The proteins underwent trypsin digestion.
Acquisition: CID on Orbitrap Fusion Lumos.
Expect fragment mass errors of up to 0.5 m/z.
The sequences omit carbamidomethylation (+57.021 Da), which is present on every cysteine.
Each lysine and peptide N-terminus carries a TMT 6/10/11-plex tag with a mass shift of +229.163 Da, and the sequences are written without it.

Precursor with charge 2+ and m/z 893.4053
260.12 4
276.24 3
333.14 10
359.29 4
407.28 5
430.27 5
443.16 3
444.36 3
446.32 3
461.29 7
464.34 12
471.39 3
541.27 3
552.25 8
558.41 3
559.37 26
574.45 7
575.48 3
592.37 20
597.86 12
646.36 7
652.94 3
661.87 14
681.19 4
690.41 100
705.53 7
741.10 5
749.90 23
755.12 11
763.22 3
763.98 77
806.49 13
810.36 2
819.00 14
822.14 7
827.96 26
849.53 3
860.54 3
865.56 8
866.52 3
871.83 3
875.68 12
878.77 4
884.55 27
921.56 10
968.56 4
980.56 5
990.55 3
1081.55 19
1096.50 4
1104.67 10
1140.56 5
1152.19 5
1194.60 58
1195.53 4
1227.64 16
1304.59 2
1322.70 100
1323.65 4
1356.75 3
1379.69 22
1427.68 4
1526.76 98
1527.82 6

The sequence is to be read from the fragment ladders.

The precursor sits at m/z 893.4053 with charge 2+, so the neutral mass is 1784.796 Da.

With water plus a proton (19.018) as the starting point, the y ladder from the C-terminus reads:
y? 407.28: +388.26 = residues not identified by this step
y? 464.34: +57.06 = G
y? 592.37: +128.03 = Q
y? 705.53: +113.16 = L/I
y? 865.56: +160.03 = C(+57.02)
y? 980.56: +115.00 = D
y? 1140.56: +160.00 = C(+57.02)
y? 1227.64: +87.08 = S
y? 1356.75: +129.11 = E
y? 1427.68: +70.93 = A
Last y ion to MH+: 358.12 = E with the terminal +229.16

b ladder (N-terminus first), start = proton (1.007):
b1 359.29: +358.28 = E with the terminal +229.16
b2 430.27: +70.98 = A
b3 559.37: +129.10 = E
b4 646.36: +86.99 = S
b5 806.49: +160.13 = C(+57.02)
b6 921.56: +115.07 = D
b7 1081.55: +159.99 = C(+57.02)
b8 1194.60: +113.05 = L/I
b9 1322.70: +128.10 = Q
b10 1379.69: +56.99 = G
b11 1526.76: +147.07 = F
Whole peptide (MH+, less water) minus the last b ion: 241.03 = a gap that may be L/I + Q (this step gives no order)

The steps fix EAESCDCLQGF[241.03 Da], where a mass stands for residues that they leave open. Leu and Ile weigh the same, so both are written L.

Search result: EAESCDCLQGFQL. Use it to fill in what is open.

241.03 Da is QL, whose residues add up to 241.143.
The peptide's calculated mass is 1784.791 Da.

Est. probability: 99%
Peak identities: 1322.70 b9, 1526.76 b11, 1194.60 b8, 884.55 p-H2O 2+, 559.37 b3, 1379.69 b10, 592.37 y5, 1081.55 b7, 1227.64 y10, 806.49 b5, 464.34 y4, 921.56 b6, 865.56 y7, 574.45 y5-H2O, 705.53 y6, 646.36 b4, 1527.82 b11 isotope, 980.56 y8, 1140.56 y9, 430.27 b2, 407.28 y3, 1427.68 y12, 359.29 b1, 1323.65 b9 isotope, 1195.53 b8 isotope, 1356.75 y11, 446.32 y4-H2O, 866.52 y7 isotope, 1304.59 b9-H2O